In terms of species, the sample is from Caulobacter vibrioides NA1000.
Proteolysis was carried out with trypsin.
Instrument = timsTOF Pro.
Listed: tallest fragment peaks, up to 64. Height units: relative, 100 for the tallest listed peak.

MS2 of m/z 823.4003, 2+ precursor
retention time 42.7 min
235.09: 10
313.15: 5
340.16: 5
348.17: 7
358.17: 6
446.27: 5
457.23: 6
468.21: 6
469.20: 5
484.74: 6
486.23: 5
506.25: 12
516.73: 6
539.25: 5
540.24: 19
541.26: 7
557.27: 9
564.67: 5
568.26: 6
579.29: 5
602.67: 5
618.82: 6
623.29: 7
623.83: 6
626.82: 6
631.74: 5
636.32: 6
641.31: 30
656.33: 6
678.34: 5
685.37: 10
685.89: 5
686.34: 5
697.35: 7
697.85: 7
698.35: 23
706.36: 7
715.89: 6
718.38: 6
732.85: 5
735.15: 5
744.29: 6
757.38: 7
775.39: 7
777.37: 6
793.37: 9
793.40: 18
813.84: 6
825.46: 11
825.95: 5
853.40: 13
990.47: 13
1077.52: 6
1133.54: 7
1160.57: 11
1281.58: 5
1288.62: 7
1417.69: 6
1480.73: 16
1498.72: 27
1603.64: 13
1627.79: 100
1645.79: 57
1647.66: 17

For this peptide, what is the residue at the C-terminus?
E (glutamate).

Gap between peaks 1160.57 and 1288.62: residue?
The spacing comes out at 128.05. That corresponds to glutamine (Q), residue mass 128.06.

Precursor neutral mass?
(m/z − 1.00728) × 2 = 1644.786 Da.

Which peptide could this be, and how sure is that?
QTGAQAVHPGFGFLSE (near certain, 99%)

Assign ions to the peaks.
1645.79 [p+]; 641.31 [b13-NH3++]; 1498.72 [b15+]; 540.24 [b6-NH3+]; 793.40 [b8+]; 1480.73 [b15-H2O+]; 990.47 [y9+]; 853.40 [y8+]; 1160.57 [y11+]; 235.09 [y2+]; 557.27 [b6+]; 775.39 [b8-H2O+]; 348.17 [y3+]; 697.85 [b14-NH3++]; 706.36 [b14++]; 1288.62 [y12+]; 697.35 [b14-H2O++]; 1133.54 [b12-H2O+]; 656.33 [b7+]; 1077.52 [b11-NH3+]; 358.17 [b4+]; 486.23 [b5+]; 469.20 [b5-NH3+]; 340.16 [b4-H2O+]; 539.25 [b6-H2O+]; 1281.58 [b13-NH3+]

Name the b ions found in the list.
b4, b5, b6, b7, b8, b14 and b15.

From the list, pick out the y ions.
y2, y3, y8, y9, y11 and y12.

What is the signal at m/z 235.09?
m/z 235.09 is due to y2+, that is, the last 2 residues (SE), charge 1+.

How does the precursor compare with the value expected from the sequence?
From the calculated m/z, 823.4021, an error of -2.2 ppm follows.